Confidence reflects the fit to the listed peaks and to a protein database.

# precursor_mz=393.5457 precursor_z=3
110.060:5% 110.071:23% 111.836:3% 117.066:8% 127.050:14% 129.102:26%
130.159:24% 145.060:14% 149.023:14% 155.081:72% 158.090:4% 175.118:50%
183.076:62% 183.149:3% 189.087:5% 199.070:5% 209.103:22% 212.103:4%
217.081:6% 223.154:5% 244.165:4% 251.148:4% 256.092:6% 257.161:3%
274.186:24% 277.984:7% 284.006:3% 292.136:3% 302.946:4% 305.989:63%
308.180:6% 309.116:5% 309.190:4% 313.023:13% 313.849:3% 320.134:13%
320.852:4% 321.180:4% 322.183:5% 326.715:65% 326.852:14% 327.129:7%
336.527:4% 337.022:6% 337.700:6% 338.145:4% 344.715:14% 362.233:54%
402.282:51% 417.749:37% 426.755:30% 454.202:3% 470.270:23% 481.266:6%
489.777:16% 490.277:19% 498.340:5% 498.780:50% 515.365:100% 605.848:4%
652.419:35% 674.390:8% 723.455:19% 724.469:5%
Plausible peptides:
1. [Gln->pyro-Glu]-QAGSEAHLKVR (0.99)
Formula: C50H83N17O16; Calculated monoisotopic mass: 1177.6204 Da; Intensity explained: 76%; Observed mass: 1177.615 Da; Order not fixed by the main ion series: Q1-A2
Peak identities:
110.071  immonium H
117.066  int GS-CO
127.050  int GS-H2O
145.060  int GS
155.081  a2
158.090  y1-NH3
175.118  y1
183.076  b2
189.087  int SE-CO
199.070  int SE-H2O
209.103  int AH
212.103  a3
217.081  int SE
223.154  int HL-CO
251.148  int HL
257.161  y2-NH3
274.186  y2
309.116  b4-H2O
313.849  y8^3+
320.134  int EAH-H2O
326.715  y5^2+
327.129  b4
338.145  int EAH
362.233  y6^2+
402.282  y3
417.749  y7-H2O^2+
426.755  y7^2+
470.270  y8^2+
489.777  y9-H2O^2+
490.277  y9-H2O^2+ isotope
498.340  y4-NH3
498.780  y9^2+
515.365  y4
652.419  y5
723.455  y6

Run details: The sample was taken from Homo sapiens. Proteins were proteolysed with trypsin. For these spectra the fragmentation method was HCD.